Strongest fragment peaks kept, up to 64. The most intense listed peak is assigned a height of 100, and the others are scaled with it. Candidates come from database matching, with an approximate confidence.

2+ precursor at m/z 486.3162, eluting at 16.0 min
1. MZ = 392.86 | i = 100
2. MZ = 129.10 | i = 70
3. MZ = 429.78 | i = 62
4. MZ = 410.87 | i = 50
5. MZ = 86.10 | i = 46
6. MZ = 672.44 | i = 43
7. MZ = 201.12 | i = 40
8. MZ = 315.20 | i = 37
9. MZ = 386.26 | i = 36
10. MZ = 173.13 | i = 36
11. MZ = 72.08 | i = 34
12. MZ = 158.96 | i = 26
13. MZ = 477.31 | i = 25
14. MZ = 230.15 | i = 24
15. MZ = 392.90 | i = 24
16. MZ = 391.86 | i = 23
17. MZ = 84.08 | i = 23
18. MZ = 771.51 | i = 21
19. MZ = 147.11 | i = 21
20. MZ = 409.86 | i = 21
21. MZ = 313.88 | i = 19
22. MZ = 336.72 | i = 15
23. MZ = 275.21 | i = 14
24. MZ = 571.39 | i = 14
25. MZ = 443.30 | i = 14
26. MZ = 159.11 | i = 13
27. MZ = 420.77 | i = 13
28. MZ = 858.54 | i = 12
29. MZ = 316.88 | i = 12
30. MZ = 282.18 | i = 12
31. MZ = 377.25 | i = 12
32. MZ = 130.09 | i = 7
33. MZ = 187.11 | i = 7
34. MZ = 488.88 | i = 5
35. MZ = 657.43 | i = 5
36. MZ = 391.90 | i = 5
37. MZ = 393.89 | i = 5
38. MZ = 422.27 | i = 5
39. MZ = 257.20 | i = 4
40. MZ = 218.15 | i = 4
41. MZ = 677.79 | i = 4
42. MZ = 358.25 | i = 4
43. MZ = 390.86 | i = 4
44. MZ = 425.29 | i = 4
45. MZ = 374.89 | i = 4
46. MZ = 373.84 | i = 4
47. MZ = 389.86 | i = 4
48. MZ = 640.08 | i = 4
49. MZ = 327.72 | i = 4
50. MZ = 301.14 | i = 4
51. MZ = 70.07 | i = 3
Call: LSVTKKPAK
How sure: very high, 99%
Competing matches: -
Theoretical neutral mass: 970.6175 Da
Explained intensity: 66%
Precursor neutral mass: 970.618 Da
Stretches of unproven order: none
Fragment ions:
70.07 imm. P
72.08 imm. V
84.08 imm. K-17
86.10 imm. L/I
129.10 y(1)-18
130.09 y(1)-17
147.11 y(1)
159.11 internal SV-28
173.13 a(2)
187.11 internal SV
201.12 b(2)
218.15 y(2)
230.15 internal TK
257.20 internal KK
282.18 b(3)-18
315.20 y(3)
327.72 y(6)-18(2+)
336.72 y(6)(2+)
358.25 internal TKK
377.25 y(7)-18(2+)
386.26 y(7)(2+)
420.77 y(8)-18(2+)
425.29 y(4)-18
429.78 y(8)(2+)
443.30 y(4)
477.31 prec-18(2+)
571.39 y(5)
657.43 b(6)
672.44 y(6)
771.51 y(7)
858.54 y(8)

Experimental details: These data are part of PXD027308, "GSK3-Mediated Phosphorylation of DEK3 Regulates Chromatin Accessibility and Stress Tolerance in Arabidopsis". The sample originates from Arabidopsis thaliana. Recorded for this sample: material: seedling nuclei; time: 10 days old; genotype: DEK3 T313D-GFP (phospho-mimic); treatment: GFP immunoprecipitation; extract: anti-GFP pull-down of cross-linked nuclear extract. Digestion enzyme: trypsin. Fragment spectra were generated by HCD and measured on Q Exactive.